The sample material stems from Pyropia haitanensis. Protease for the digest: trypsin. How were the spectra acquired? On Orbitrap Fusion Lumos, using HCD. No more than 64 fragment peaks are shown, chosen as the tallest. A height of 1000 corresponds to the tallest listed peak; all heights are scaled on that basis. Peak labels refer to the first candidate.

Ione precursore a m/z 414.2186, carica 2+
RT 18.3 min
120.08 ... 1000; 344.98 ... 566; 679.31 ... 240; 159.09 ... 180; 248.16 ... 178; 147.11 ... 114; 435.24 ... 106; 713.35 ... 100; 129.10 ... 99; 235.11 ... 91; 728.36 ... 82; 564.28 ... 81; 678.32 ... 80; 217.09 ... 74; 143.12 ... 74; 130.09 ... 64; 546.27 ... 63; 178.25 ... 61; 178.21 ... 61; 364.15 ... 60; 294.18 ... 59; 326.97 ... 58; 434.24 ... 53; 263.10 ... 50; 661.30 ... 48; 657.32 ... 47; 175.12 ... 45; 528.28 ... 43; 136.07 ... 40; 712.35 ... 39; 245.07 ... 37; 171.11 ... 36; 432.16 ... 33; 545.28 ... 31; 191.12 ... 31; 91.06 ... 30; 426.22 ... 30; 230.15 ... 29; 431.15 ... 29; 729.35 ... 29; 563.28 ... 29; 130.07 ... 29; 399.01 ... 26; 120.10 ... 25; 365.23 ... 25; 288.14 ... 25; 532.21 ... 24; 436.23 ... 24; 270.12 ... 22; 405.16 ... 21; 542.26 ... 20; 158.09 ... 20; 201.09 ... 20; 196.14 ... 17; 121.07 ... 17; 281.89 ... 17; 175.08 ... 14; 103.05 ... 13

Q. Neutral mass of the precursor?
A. The expression (m/z − 1.00728) × 2 evaluates to 826.423 Da.

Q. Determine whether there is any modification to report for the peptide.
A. No, nothing to report.

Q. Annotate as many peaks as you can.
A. 147.11: y1 +K; 294.18: y2 +F; 365.23: y3 +A; 528.28: y4 +Y; 657.32: y5 +E; 728.36: y6 +A; 171.11: b2 +VA; 129.10: y1-H2O; 130.09: y1-NH3; 143.12: a2; 120.08: F immonium; 136.07: Y immonium

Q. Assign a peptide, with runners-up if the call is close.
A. VAEYAFK (99%)

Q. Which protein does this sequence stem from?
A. Uncharacterized protein (I4F81_005173, A0ACC3BXE9, Pyropia yezoensis), residues 223 to 229.

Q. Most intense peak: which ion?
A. The m/z 120.08 peak is F immonium, meaning the immonium ion of phenylalanine.

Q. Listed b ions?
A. b2.